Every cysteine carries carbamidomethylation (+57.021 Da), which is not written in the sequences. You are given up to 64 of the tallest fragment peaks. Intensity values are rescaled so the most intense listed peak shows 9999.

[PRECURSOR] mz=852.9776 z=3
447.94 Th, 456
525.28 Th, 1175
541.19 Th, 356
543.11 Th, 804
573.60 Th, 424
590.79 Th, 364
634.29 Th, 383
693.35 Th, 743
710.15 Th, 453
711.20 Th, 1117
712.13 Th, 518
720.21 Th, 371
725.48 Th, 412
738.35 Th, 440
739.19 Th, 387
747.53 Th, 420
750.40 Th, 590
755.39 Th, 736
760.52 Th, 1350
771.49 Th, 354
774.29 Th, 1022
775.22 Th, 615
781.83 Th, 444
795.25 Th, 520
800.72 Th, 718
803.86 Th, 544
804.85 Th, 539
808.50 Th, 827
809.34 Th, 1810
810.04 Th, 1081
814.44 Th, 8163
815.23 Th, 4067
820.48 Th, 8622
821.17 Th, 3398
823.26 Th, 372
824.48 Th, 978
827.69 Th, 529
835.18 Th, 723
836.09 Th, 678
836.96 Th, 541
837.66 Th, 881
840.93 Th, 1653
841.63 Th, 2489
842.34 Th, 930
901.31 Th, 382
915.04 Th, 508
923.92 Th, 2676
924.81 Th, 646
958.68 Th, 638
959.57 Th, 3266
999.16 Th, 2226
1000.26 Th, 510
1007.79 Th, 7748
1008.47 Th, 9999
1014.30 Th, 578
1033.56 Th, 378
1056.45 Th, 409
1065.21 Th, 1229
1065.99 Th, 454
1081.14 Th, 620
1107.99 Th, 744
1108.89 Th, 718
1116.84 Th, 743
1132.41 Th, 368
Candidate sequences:
* [-17.0265]-QTESNPAMS[+79.9663]NS[+79.9663]DEESNGTMKEK, probability 0.50
* [-17.0265]-QTESNPAMS[+79.9663]NSDEESNGT[+79.9663]MKEK, probability 0.10
* [-17.0265]-QTESNPAMS[+79.9663]NSDEES[+79.9663]NGTMKEK, probability 0.10
* [-17.0265]-QTESNPAMSNS[+79.9663]DEES[+79.9663]NGTMKEK, probability 0.05
* anything else, probability 0.25
Localization is not certain.
Assigned peaks for the first candidate: 525.28 (b5-H2O), 543.11 (b5), 693.35 (y6), 711.20 (b7), 712.13 (b7 isotope), 809.34 (y14-H3PO4 2+), 820.48 (p-H3PO4 3+), 842.34 (b8), 923.92 (y15 2+ or b16-H2O 2+), 959.57 (y16 2+), 999.16 (y17-H2O 2+ or y17-NH3 2+), 1007.79 (y17 2+), 1065.21 (y18 2+)

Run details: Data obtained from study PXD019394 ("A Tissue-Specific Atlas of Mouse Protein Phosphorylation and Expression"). This one is from Mus musculus. Tissue protein extracts separated by SDS-PAGE (65 µg), gel slices digested in-gel with trypsin; phosphopeptides enriched by SCX fractionation and IMAC; LC-MS/MS on LTQ-Velos-Orbitrap. Digestion protease: trypsin. Fragmentation: CID. Expect fragment mass errors of up to 0.5 m/z.